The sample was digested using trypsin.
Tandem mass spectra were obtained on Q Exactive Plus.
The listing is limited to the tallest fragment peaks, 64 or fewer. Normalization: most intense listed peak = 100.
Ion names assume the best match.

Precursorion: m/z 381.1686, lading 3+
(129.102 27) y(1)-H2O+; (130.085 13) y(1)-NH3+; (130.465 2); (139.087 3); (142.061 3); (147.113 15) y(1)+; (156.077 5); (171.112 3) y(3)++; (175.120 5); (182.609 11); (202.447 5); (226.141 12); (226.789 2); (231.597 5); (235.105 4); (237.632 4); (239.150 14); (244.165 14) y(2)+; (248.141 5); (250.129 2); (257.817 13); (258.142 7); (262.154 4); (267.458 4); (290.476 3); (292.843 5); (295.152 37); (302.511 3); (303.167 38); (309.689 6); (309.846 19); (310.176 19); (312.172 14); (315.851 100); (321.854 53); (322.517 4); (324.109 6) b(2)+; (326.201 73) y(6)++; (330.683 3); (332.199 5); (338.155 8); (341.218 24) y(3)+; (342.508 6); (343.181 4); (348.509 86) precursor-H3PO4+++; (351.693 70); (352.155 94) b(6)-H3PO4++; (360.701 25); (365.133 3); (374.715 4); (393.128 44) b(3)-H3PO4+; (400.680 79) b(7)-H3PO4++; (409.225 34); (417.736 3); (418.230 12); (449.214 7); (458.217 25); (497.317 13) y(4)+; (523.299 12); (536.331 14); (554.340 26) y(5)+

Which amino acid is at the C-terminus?
Lysine, i.e. K.

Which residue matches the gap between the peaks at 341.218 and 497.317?
The peaks are 156.099 apart, matching arginine (R) with residue mass 156.101.

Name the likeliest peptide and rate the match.
1. S[+79.9663]RS[+79.9663]PGRPPK	0.99

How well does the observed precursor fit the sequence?
The calculated m/z is 381.1687, so the error is -0.2 ppm.

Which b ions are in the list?
b2.